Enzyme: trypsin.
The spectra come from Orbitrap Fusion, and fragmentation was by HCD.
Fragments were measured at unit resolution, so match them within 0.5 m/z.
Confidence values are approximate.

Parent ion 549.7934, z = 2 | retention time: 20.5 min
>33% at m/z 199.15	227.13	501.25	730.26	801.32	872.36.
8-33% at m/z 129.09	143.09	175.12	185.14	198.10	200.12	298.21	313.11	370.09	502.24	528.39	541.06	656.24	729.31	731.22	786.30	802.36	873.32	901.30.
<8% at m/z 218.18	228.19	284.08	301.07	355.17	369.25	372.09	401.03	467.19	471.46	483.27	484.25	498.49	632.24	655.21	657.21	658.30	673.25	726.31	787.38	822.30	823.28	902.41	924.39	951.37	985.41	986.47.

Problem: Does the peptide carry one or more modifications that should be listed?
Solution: No reportable modification.

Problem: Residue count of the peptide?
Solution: 12 amino acid residues.

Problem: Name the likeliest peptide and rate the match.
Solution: ILAAGGDPGEAK - firm

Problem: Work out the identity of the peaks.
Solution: y5 (501.25), a2 (199.15), y10 (872.36), b2 (227.13), y8 (730.26), y9 (801.32), y10 13C (873.32), b3 (298.21), p-18^2 (541.06), y5 13C (502.24), y1-18 (129.09), y8 13C (731.22), y9 13C (802.36), y7-17 (656.24), y11 (985.41), y2 (218.18), y7 (673.25), y7-18 (655.21), b6 (483.27), b4 (369.25), y7-17 13C (657.21), y11 13C (986.47), a11 (924.39)

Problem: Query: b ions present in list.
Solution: b2, b3, b4 and b6.